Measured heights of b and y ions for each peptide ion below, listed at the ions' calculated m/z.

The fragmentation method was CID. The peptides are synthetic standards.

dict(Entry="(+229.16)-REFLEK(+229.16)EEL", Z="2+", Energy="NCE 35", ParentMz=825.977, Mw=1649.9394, mass_to_charge=np.array([386.271, 515.314, 631.387, 662.382, 695.908, 747.445, 760.430, 775.466, 876.488, 904.509, 989.572, 1136.640, 1265.683]), y=np.array([150, 60, 260, 40, 790, 990, 1000, 90, 160, 440, 70, 200, 220]), assignment=["b(1)", "b(2)", "b(6)^2", "b(3)", "b(7)^2", "y(4)", "b(8)^2", "b(4)", "y(5)", "b(5)", "y(6)", "y(7)", "y(8)"])

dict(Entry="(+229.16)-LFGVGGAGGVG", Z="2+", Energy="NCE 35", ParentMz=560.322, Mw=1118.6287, mass_to_charge=np.array([474.231, 646.413, 777.389, 831.493, 888.514, 945.536]), y=np.array([308, 308, 77, 231, 154, 1000]), assignment=["y(7)", "b(4)", "y(10)", "b(7)", "b(8)", "b(9)"])

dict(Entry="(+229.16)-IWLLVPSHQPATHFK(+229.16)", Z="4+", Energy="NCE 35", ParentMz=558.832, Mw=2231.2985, mass_to_charge=np.array([330.705, 343.254, 376.276, 381.229, 398.891, 460.252, 465.274, 493.275, 523.344, 529.334, 530.970, 570.661, 588.361, 597.833, 619.684, 630.691, 641.349, 642.418, 652.390, 660.403, 689.875, 700.916, 736.435, 739.409, 755.502, 786.959, 795.951, 854.570, 855.488, 929.022, 929.541]), y=np.array([40, 20, 100, 20, 120, 1000, 80, 100, 120, 90, 100, 30, 20, 50, 20, 40, 80, 210, 40, 40, 900, 10, 20, 90, 420, 10, 20, 300, 110, 10, 60]), assignment=["y(3)^2", "b(1)", "y(1)", "y(4)^2", "y(8)^3", "y(10)^3", "y(6)^2", "y(11)^3", "y(2)", "b(2)", "y(12)^3", "b(13)^3", "b(8)^2", "y(8)^2", "b(14)^3", "y(14)^3", "y(9)^2", "b(3)", "b(9)^2", "y(3)", "y(10)^2", "b(10)^2", "b(11)^2", "y(11)^2", "b(4)", "b(12)^2", "y(12)^2", "b(5)", "b(13)^2", "b(14)^2", "y(6)"])

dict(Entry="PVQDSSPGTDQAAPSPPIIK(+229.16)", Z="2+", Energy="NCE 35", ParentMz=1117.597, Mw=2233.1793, mass_to_charge=np.array([376.276, 440.214, 489.360, 527.246, 602.444, 614.278, 699.497, 768.352, 796.549, 810.962, 854.478, 869.400, 883.581, 980.634, 984.427, 1019.536, 1051.671, 1122.708, 1183.523, 1250.767, 1254.560, 1365.794, 1438.645, 1466.842, 1523.863, 1620.916, 1707.948, 1745.834, 1794.980, 1858.918]), y=np.array([120, 60, 40, 40, 20, 40, 30, 20, 440, 200, 40, 10, 40, 1000, 70, 110, 240, 10, 70, 60, 230, 50, 80, 20, 10, 180, 20, 10, 30, 60]), assignment=["y(1)", "b(4)", "y(2)", "b(5)", "y(3)", "b(6)", "y(4)", "b(8)", "y(5)", "y(14)^2", "y(15)^2", "b(9)", "y(6)", "y(7)", "b(10)", "y(18)^2", "y(8)", "y(9)", "b(12)", "y(10)", "b(13)", "y(11)", "b(15)", "y(12)", "y(13)", "y(14)", "y(15)", "b(18)", "y(16)", "b(19)"])

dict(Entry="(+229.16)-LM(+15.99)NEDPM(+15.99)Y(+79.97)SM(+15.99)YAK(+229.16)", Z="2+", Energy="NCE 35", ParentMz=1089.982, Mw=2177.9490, mass_to_charge=np.array([343.254, 376.276, 447.313, 490.290, 604.333, 610.376, 733.375, 757.412, 844.444, 845.341, 848.402, 945.455, 1234.509, 1331.561, 1335.520, 1446.588, 1689.674, 1732.651, 1803.688, 1836.709]), y=np.array([20, 70, 40, 30, 30, 20, 100, 20, 30, 10, 1000, 30, 30, 650, 20, 70, 20, 20, 40, 10]), assignment=["b(1)", "y(1)", "y(2)", "b(2)", "b(3)", "y(3)", "b(4)", "y(4)", "y(5)", "y(11)^2", "b(5)", "b(6)", "y(7)", "y(8)", "b(8)", "y(9)", "y(11)", "b(11)", "b(12)", "y(12)"])

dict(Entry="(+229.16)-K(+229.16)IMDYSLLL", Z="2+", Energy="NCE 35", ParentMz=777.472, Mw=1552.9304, mass_to_charge=np.array([473.793, 555.325, 587.428, 598.841, 655.383, 700.512, 711.925, 831.553, 946.580, 1109.643, 1196.675, 1309.759]), y=np.array([320, 50, 10, 420, 1000, 10, 990, 10, 40, 10, 30, 30]), assignment=["b(4)^2", "b(5)^2", "b(1)", "b(6)^2", "b(7)^2", "b(2)", "b(8)^2", "b(3)", "b(4)", "b(5)", "b(6)", "b(7)"])

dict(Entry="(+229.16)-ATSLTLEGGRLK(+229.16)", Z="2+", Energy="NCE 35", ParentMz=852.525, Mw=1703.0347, mass_to_charge=np.array([301.207, 376.276, 402.255, 444.777, 489.360, 501.319, 602.371, 608.348, 645.461, 651.901, 664.890, 702.482, 703.419, 759.504, 816.503, 888.546, 945.545, 1001.630, 1002.567, 1059.588, 1102.678, 1215.762, 1302.794, 1328.774, 1403.842]), y=np.array([190, 550, 170, 30, 440, 70, 310, 350, 70, 110, 80, 90, 360, 1000, 280, 240, 650, 360, 100, 50, 580, 240, 290, 280, 300]), assignment=["b(1)", "y(1)", "b(2)", "y(6)^2", "y(2)", "y(7)^2", "b(4)", "b(10)^2", "y(3)", "y(10)^2", "b(11)^2", "y(4)", "b(5)", "y(5)", "b(6)", "y(6)", "b(7)", "y(7)", "b(8)", "b(9)", "y(8)", "y(9)", "y(10)", "b(11)", "y(11)"])

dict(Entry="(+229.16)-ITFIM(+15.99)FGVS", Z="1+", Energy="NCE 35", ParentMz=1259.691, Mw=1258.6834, mass_to_charge=np.array([444.302, 591.370, 704.454, 851.490, 917.444, 998.558, 1055.580, 1154.648]), y=np.array([50, 170, 410, 230, 20, 260, 280, 1000]), assignment=["b(2)", "b(3)", "b(4)", "b(5)", "y(8)", "b(6)", "b(7)", "b(8)"])

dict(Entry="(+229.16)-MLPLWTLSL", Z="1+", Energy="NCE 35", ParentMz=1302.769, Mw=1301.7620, mass_to_charge=np.array([474.295, 571.348, 684.432, 829.482, 870.511, 942.566, 971.559, 1084.643, 1171.675]), y=np.array([120, 20, 100, 50, 150, 40, 230, 230, 1000]), assignment=["b(2)", "b(3)", "b(4)", "y(7)", "b(5)", "y(8)", "b(6)", "b(7)", "b(8)"])

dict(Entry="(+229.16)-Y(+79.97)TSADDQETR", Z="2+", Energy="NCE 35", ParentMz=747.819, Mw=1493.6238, mass_to_charge=np.array([276.167, 405.209, 417.683, 473.200, 533.268, 574.248, 648.295, 661.280, 732.317, 763.322, 834.359, 847.344, 921.391, 962.371, 1022.439, 1090.429, 1219.472, 1320.519]), y=np.array([250, 30, 20, 90, 790, 60, 740, 40, 160, 50, 50, 810, 60, 1000, 100, 90, 250, 40]), assignment=["y(2)", "y(3)", "y(7)^2", "b(1)", "y(4)", "b(2)", "y(5)", "b(3)", "b(4)", "y(6)", "y(7)", "b(5)", "y(8)", "b(6)", "y(9)", "b(7)", "b(8)", "b(9)"])

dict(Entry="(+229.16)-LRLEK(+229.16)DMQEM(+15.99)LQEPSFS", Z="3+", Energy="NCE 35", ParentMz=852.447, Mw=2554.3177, mass_to_charge=np.array([253.118, 343.254, 371.245, 437.203, 499.355, 549.874, 566.246, 607.387, 612.439, 672.907, 694.304, 736.937, 741.482, 801.458, 874.976, 907.929, 931.518, 954.424, 995.547, 1028.992, 1060.068, 1098.740, 1107.043, 1152.111, 1213.767, 1342.565, 1344.807]), y=np.array([12, 25, 25, 225, 12, 38, 25, 900, 25, 100, 25, 125, 262, 288, 88, 25, 112, 38, 300, 188, 1000, 25, 25, 125, 62, 38, 12]), assignment=["y(2)", "b(1)", "b(4)^2", "y(4)", "b(2)", "b(5)^2", "y(5)", "b(6)^2", "b(3)", "b(7)^2", "y(6)", "b(8)^2", "b(4)", "b(9)^2", "b(10)^2", "y(13)^2", "b(11)^2", "y(8)", "b(12)^2", "y(15)^2", "b(13)^2", "b(5)", "y(16)^2", "b(15)^2", "b(6)", "y(11)", "b(7)"])